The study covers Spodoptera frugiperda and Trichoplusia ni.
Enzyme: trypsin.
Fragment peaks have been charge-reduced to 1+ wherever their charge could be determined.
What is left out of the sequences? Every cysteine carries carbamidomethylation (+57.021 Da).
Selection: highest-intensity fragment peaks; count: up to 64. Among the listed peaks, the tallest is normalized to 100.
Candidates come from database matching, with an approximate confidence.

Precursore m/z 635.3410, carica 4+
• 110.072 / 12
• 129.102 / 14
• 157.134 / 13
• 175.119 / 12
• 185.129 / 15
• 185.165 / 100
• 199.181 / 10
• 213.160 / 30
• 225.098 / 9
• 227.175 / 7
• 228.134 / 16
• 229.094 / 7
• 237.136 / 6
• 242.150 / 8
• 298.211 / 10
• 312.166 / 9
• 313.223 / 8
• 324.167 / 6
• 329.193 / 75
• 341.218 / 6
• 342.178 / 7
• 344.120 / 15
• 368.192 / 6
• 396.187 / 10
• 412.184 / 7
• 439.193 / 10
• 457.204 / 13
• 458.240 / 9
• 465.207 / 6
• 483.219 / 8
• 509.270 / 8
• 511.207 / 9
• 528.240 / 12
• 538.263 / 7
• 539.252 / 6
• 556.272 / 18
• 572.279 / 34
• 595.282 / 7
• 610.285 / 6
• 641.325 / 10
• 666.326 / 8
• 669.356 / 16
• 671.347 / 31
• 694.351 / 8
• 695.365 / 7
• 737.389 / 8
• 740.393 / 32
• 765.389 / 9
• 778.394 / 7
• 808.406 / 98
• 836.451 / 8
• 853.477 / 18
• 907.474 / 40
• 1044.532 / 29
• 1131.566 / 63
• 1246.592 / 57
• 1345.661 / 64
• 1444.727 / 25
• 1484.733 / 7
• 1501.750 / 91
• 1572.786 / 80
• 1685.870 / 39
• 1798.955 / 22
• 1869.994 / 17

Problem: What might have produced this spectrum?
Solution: IVDGGNLALLAGVVDSHVHVNEPGR (99%)

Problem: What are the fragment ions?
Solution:
imm H 110.072
internal-LA-CO 157.134
y1 175.119
internal-LA 185.129
a2 185.165
internal-LL-CO 199.181
b2 213.160
internal-SH 225.098
internal-LL 227.175
internal-NL 228.134
internal-GGN 229.094
internal-HV 237.136
internal-LAG 242.150
internal-LAL 298.211
y3-NH3 312.166
internal-SHV 324.167
y3 329.193
internal-LAGV 341.218
internal-GGNL 342.178
internal-DGGN 344.120
internal-VDSH 439.193
y4 458.240
b6-H2O 538.263
b6 556.272
y5 572.279
b7 669.356
y6 671.347
b22³⁺ 737.389
b8 740.393
y7 808.406
b9-NH3 836.451
b9 853.477
y8 907.474
y9 1044.532
y10 1131.566
y11 1246.592
y12 1345.661
y13 1444.727
y14-NH3 1484.733
y14 1501.750
y15 1572.786
y16 1685.870
y17 1798.955
y18 1869.994

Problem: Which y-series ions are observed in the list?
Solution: y1, y3, y4, y5, y6, y7, y8, y9, y10, y11, y12, y13, y14, y15, y16, y17 and y18.

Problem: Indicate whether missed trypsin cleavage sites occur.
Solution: No missed sites.

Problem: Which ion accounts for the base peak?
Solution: The m/z 185.165 peak is a2, meaning the first 2 residues (IV), charge 1+, minus CO.